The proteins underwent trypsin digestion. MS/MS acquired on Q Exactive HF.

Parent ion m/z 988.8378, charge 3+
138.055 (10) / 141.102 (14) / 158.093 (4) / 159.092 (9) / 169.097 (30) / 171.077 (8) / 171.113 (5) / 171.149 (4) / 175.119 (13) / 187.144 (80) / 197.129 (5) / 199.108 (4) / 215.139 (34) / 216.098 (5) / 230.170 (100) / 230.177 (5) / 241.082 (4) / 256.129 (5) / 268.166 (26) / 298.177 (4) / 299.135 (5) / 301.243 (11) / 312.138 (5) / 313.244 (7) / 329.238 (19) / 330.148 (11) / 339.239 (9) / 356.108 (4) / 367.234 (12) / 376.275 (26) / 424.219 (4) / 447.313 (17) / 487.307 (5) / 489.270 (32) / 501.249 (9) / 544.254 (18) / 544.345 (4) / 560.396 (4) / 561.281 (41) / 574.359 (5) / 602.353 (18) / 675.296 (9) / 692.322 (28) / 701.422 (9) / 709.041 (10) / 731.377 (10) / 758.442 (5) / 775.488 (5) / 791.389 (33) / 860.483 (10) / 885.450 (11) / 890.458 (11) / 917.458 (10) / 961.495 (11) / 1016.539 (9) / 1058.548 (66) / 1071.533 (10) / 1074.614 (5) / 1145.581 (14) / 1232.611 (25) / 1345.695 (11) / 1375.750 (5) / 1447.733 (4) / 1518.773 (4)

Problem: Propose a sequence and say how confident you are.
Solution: TITSQWK(tmt)EEDATLSSPAVVMPTMGR - 99%

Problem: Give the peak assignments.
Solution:
m/z 230.170: whole tag
m/z 187.144: a2+
m/z 1058.548: y10+
m/z 561.281: y5+
m/z 215.139: b2+
m/z 791.389: y7+
m/z 169.097: int PA
m/z 692.322: y6+
m/z 268.166: int PAV
m/z 1232.611: y12+
m/z 544.254: y5-NH3+
m/z 1145.581: y11+
m/z 141.102: int PA-CO
m/z 175.119: y1+
m/z 367.234: int PAVV
m/z 961.495: y9+
m/z 890.458: y8+
m/z 330.148: int MPT
m/z 1345.695: y13+
m/z 731.377: int K(tmt)EED
m/z 917.458: y23+++
m/z 159.092: imm(W)
m/z 675.296: y6-NH3+
m/z 312.138: int MPT-H2O
m/z 256.129: int SPA
m/z 216.098: int SQ
m/z 487.307: int K(tmt)E
m/z 197.129: b2-H2O+
m/z 171.113: int AV
m/z 1074.614: b7+
m/z 1447.733: b10+
m/z 544.345: int WK(tmt)
m/z 298.177: b3-H2O+
m/z 199.108: int PT
m/z 158.093: y1-NH3+
m/z 1518.773: b11+